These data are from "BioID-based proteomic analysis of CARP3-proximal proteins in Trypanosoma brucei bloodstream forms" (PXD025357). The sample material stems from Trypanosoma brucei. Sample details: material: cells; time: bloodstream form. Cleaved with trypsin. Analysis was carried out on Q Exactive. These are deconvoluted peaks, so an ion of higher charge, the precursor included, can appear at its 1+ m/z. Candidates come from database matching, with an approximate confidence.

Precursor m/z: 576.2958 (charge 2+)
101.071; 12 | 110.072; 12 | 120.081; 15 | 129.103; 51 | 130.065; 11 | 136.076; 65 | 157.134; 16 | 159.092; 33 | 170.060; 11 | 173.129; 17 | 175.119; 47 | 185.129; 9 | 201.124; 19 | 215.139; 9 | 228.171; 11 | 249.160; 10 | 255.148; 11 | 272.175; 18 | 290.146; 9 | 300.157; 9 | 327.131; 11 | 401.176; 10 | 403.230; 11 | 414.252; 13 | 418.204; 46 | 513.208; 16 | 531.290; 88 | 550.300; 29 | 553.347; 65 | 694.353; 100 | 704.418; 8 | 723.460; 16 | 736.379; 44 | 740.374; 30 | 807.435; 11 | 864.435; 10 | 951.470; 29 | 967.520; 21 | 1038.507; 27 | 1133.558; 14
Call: LSSQWFVER
Reliability: very high
Modifications: none | Mass error: -0.1 ppm | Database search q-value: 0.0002 | Protein: Metal-binding domain-containing protein (TB927.1.750, Q4GZE3) | Precursor neutral mass: 1150.577 Da
Peaks accounted for:
- y1, 175.119
- y5, 736.379
- immonium W, 159.092
- y7, 951.470
- y4, 550.300
- y8, 1038.507
- b2, 201.124
- a2, 173.129
- immonium F, 120.081
- immonium Q, 101.071
- y3, 403.230
- y6, 864.435